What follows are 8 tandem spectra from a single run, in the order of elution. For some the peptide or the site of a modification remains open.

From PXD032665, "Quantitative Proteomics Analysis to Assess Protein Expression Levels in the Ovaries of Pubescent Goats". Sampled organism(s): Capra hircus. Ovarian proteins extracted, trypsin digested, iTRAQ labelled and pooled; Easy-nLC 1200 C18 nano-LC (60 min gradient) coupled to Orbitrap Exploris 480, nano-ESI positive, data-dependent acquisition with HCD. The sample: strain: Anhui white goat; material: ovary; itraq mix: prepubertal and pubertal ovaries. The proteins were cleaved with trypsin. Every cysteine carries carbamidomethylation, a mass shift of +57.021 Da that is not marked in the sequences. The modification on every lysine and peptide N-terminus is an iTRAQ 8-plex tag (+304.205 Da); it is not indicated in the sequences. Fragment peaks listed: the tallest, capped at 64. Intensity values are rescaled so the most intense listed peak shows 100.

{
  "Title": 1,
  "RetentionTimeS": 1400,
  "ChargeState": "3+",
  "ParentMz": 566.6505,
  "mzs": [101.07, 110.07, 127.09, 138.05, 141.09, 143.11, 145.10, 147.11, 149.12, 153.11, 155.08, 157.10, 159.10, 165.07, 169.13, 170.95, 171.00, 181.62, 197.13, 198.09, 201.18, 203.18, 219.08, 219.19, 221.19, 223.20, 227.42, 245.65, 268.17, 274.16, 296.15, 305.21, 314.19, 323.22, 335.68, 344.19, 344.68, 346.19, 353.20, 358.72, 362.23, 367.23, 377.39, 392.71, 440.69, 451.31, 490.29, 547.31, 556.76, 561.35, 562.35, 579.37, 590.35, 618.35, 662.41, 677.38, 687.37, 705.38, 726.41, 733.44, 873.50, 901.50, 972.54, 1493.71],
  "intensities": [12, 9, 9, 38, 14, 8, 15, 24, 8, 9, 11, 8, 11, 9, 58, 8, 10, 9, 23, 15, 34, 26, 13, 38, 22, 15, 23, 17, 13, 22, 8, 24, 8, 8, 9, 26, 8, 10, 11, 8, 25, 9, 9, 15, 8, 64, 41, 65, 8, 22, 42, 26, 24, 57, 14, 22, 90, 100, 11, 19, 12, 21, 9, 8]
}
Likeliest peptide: GQGASPVAM[Oxidation]QK
Confidence: 0.99
Competing matches: n/a
Modifications: oxidation on M9 | Elemental formula: C58[13C]14H124N20[15N]2O22S | Theoretical neutral mass: 1696.9392 Da | Precursor mass error: -5.6 ppm | Matched intensity: 56% | Order not fixed by the main ion series: P6-V7
Fragment ions: 451.31 (y1+) | 579.37 (y2+) | 726.41 (y3+) | 362.23 (b1+) | 490.29 (b2+) | 547.31 (b3+) | 618.35 (b4+) | 705.38 (b5+) | 901.50 (b7+) | 972.54 (b8+) | 562.35 (y2-NH3+) | 662.41 (y3-CH4SO+) | 733.44 (y4-CH4SO+) | 687.37 (b5-H2O+) | 590.35 (a4+) | 677.38 (a5+) | 873.50 (a7+) | 169.13 (internal PV-CO) | 197.13 (internal PV) | 268.17 (internal PVA) | 101.07 (Imm-Q) | 305.21 (intact tag)

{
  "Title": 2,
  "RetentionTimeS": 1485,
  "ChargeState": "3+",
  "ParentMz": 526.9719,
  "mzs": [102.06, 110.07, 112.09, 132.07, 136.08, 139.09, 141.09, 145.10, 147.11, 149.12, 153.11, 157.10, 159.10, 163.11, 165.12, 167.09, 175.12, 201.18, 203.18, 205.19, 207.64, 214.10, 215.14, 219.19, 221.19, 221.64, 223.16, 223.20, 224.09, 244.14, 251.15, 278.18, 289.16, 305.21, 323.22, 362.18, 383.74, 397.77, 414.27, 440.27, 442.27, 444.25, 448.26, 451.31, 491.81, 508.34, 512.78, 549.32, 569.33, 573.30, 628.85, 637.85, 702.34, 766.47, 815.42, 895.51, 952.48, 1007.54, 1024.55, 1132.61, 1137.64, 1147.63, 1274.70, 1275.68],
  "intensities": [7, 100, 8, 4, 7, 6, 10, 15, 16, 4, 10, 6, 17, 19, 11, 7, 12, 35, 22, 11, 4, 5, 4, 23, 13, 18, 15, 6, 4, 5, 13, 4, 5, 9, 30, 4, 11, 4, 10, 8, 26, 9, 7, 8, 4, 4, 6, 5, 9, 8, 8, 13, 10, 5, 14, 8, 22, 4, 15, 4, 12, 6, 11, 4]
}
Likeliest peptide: HEIELAMK
Confidence: 0.75
Competing matches: another sequence or form (prob. 0.25)
Fragment ions: 451.31 (y1+) | 766.47 (y4+) | 383.74 (y4++) | 895.51 (y5+) | 448.26 (y5++) | 1137.64 (y7+) | 569.33 (y7++) | 442.27 (b1+) | 221.64 (b1++) | 414.27 (a1+) | 102.06 (Imm-E) | 110.07 (Imm-H) | 305.21 (intact tag)

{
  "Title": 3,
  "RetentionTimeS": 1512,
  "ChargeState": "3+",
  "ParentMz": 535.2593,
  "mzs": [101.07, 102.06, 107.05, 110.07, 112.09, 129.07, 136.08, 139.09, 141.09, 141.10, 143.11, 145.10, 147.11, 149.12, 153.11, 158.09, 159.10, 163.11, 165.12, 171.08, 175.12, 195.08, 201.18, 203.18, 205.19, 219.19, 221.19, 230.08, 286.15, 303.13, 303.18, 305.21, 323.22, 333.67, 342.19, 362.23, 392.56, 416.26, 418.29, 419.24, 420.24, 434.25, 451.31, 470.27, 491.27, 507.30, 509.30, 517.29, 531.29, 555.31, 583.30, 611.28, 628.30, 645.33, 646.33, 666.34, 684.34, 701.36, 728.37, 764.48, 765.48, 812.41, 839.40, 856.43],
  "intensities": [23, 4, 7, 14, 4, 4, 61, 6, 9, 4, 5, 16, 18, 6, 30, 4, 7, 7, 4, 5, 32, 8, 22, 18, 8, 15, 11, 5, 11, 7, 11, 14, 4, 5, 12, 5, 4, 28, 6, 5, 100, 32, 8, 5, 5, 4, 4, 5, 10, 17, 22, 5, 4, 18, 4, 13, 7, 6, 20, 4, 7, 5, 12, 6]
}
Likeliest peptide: DYTQM[Oxidation]NDLQR
Confidence: 0.99
Competing matches: n/a
Modifications: oxidation on M5 | Elemental formula: C59[13C]7H106N19[15N]O24S | Theoretical neutral mass: 1602.7615 Da | Precursor mass error: -3.4 ppm | Matched intensity: 50% | Order not fixed by the main ion series: none
Fragment ions: 175.12 (y1+) | 303.18 (y2+) | 416.26 (y3+) | 531.29 (y4+) | 645.33 (y5+) | 420.24 (b1+) | 583.30 (b2+) | 684.34 (b3+) | 812.41 (b4+) | 158.09 (y1-NH3+) | 286.15 (y2-NH3+) | 628.30 (y5-NH3+) | 728.37 (y6-CH4SO+) | 856.43 (y7-CH4SO+) | 666.34 (b3-H2O+) | 555.31 (a2+) | 101.07 (Imm-Q) | 112.09 (Imm-R-NH3) | 136.08 (Imm-Y)

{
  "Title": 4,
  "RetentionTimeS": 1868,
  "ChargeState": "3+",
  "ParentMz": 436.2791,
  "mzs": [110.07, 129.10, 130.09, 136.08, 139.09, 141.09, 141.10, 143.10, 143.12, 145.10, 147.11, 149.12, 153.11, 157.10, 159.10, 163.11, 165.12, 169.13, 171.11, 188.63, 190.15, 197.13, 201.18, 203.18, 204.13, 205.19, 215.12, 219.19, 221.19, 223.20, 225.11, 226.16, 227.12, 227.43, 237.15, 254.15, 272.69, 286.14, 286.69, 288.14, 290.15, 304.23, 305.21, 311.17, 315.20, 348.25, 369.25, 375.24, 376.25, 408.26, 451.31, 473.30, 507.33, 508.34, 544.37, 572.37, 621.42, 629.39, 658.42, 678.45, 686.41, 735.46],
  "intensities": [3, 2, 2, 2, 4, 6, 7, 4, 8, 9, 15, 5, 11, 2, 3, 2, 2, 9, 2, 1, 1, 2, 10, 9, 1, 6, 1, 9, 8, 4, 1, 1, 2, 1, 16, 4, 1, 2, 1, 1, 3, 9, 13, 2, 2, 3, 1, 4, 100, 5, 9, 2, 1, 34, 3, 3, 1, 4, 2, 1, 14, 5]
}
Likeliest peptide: APVGGLGK
Confidence: 0.99
Competing matches: n/a
Modifications: only the fixed ones | Elemental formula: C45[13C]14H103N15[15N]2O15 | Theoretical neutral mass: 1305.8230 Da | Precursor mass error: -5.7 ppm | Matched intensity: 51% | Order not fixed by the main ion series: none
Fragment ions: 451.31 (y1+) | 226.16 (y1++) | 508.34 (y2+) | 621.42 (y3+) | 678.45 (y4+) | 735.46 (y5+) | 376.25 (b1+) | 473.30 (b2+) | 572.37 (b3+) | 629.39 (b4+) | 686.41 (b5+) | 348.25 (a1+) | 544.37 (a3+) | 658.42 (a5+) | 129.10 (internal VG-CO) | 157.10 (internal VG) | 254.15 (internal PVG) | 311.17 (internal PVGG) | 305.21 (intact tag)

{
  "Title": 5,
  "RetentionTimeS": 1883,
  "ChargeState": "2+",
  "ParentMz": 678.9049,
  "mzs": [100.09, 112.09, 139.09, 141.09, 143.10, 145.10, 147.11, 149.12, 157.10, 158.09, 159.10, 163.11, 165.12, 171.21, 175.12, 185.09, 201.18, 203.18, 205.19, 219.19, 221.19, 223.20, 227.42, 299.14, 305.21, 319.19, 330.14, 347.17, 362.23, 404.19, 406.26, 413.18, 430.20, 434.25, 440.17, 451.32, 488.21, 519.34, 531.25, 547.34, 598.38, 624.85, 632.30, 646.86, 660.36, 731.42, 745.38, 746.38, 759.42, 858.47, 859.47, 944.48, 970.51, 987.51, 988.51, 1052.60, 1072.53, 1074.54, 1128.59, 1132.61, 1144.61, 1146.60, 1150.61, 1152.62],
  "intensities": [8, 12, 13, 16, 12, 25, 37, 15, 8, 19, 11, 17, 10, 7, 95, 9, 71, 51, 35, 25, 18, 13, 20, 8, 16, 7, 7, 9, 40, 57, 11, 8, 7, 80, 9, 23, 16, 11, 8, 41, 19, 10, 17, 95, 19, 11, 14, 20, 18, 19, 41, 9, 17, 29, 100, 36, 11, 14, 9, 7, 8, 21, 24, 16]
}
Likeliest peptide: GPSNVFK
Confidence: 0.90
Competing matches: n/a
Modifications: only the fixed ones | Elemental formula: C48[13C]14H101N15[15N]2O16 | Theoretical neutral mass: 1355.8023 Da | Precursor mass error: -5.2 ppm | Matched intensity: 10% | Order not fixed by the main ion series: P2-S3
Fragment ions: 451.32 (y1+) | 598.38 (y2+) | 406.26 (y4++) | 362.23 (b1+) | 660.36 (b4+) | 759.42 (b5+) | 305.21 (intact tag)

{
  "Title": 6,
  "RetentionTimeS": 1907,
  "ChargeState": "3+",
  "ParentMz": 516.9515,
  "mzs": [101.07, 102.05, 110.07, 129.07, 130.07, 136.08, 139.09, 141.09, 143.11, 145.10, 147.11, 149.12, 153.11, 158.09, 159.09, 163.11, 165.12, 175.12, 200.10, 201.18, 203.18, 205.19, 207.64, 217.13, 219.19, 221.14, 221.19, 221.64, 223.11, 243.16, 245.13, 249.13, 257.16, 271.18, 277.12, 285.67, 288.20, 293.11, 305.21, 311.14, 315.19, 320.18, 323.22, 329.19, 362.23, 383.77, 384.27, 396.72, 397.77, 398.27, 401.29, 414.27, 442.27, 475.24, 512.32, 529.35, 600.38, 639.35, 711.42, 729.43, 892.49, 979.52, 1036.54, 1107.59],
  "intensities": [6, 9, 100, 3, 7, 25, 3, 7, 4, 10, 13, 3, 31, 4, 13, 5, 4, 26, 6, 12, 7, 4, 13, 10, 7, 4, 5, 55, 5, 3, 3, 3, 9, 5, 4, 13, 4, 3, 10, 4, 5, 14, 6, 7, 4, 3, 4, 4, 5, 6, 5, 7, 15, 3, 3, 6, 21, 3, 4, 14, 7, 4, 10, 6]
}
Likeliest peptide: HAGSYEAQLLR
Confidence: 0.99
Competing matches: n/a
Modifications: only the fixed ones | Elemental formula: C61[13C]7H109N20[15N]O20 | Theoretical neutral mass: 1547.8363 Da | Precursor mass error: -2.3 ppm | Matched intensity: 64% | Order not fixed by the main ion series: none
Fragment ions: 175.12 (y1+) | 288.20 (y2+) | 401.29 (y3+) | 529.35 (y4+) | 600.38 (y5+) | 729.43 (y6+) | 892.49 (y7+) | 979.52 (y8+) | 1036.54 (y9+) | 1107.59 (y10+) | 442.27 (b1+) | 221.64 (b1++) | 257.16 (b2++) | 285.67 (b3++) | 329.19 (b4++) | 475.24 (b6++) | 158.09 (y1-NH3+) | 271.18 (y2-NH3+) | 384.27 (y3-NH3+) | 512.32 (y4-NH3+) | 711.42 (y6-H2O+) | 639.35 (b4-H2O+) | 320.18 (b4-H2O++) | 414.27 (a1+) | 129.07 (internal AG) | 200.10 (internal AQ) | 293.11 (internal YE) | 101.07 (Imm-Q) | 102.05 (Imm-E) | 110.07 (Imm-H) | 136.08 (Imm-Y)

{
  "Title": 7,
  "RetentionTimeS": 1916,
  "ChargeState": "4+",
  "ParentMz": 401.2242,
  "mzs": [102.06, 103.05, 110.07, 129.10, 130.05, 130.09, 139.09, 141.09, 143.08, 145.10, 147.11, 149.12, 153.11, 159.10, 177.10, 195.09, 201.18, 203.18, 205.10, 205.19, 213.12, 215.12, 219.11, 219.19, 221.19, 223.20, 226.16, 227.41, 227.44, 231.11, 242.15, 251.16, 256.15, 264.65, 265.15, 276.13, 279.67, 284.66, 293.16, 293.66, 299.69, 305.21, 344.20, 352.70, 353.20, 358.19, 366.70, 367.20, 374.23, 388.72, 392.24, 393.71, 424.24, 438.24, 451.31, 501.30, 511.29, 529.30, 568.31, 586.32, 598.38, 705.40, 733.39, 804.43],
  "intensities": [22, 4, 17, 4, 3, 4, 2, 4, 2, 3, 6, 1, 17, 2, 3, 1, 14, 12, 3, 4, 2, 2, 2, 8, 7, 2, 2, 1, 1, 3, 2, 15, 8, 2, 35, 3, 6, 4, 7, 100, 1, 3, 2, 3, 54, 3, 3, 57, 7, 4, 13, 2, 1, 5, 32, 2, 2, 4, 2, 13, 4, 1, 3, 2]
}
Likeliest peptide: SHGFAAEFK
Confidence: 0.99
Competing matches: n/a
Modifications: only the fixed ones | Elemental formula: C60[13C]14H112N18[15N]2O19 | Theoretical neutral mass: 1600.8823 Da | Precursor mass error: -9.1 ppm | Matched intensity: 62% | Order not fixed by the main ion series: none
Fragment ions: 451.31 (y1+) | 226.16 (y1++) | 598.38 (y2+) | 299.69 (y2++) | 392.24 (b1+) | 529.30 (b2+) | 265.15 (b2++) | 586.32 (b3+) | 293.66 (b3++) | 733.39 (b4+) | 367.20 (b4++) | 804.43 (b5+) | 438.24 (b6++) | 511.29 (b2-H2O+) | 256.15 (b2-H2O++) | 568.31 (b3-H2O+) | 284.66 (b3-H2O++) | 358.19 (b4-H2O++) | 393.71 (b5-H2O++) | 501.30 (a2+) | 705.40 (a4+) | 143.08 (internal AA) | 177.10 (internal GF-CO) | 195.09 (internal HG) | 205.10 (internal GF) | 219.11 (internal FA) | 276.13 (internal GFA) | 102.06 (Imm-E) | 110.07 (Imm-H) | 305.21 (intact tag)

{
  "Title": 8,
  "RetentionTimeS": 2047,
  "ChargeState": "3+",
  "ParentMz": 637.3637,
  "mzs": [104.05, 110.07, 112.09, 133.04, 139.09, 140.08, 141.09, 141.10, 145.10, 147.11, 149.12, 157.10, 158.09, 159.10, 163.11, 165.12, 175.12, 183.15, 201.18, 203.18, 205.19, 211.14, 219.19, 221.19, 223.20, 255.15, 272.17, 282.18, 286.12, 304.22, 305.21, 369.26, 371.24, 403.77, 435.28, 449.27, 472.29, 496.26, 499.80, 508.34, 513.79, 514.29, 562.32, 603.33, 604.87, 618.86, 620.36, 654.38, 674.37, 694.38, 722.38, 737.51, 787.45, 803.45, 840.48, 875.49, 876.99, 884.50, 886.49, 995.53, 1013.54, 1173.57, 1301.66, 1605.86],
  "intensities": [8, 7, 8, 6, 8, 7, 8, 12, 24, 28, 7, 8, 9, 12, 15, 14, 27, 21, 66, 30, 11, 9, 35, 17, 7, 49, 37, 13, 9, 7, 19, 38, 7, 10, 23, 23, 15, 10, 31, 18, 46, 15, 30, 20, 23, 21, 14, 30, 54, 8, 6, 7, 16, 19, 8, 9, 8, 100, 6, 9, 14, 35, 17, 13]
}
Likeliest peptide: KCEPIAMTVPR
Confidence: 0.99
Competing matches: n/a
Modifications: only the fixed ones | Elemental formula: C69[13C]14H144N22[15N]2O22S2 | Theoretical neutral mass: 1909.0739 Da | Precursor mass error: -2.4 ppm | Matched intensity: 54% | Order not fixed by the main ion series: none
Fragment ions: 175.12 (y1+) | 272.17 (y2+) | 371.24 (y3+) | 472.29 (y4+) | 603.33 (y5+) | 674.37 (y6+) | 787.45 (y7+) | 884.50 (y8+) | 1013.54 (y9+) | 1173.57 (y10+) | 737.51 (b1+) | 369.26 (b1++) | 449.27 (b2++) | 513.79 (b3++) | 562.32 (b4++) | 618.86 (b5++) | 654.38 (b6++) | 158.09 (y1-NH3+) | 255.15 (y2-NH3+) | 995.53 (y9-H2O+) | 183.15 (internal PI-CO) | 211.14 (internal PI) | 282.18 (internal PIA) | 104.05 (Imm-M) | 112.09 (Imm-R-NH3) | 133.04 (Imm-C(cam)) | 305.21 (intact tag)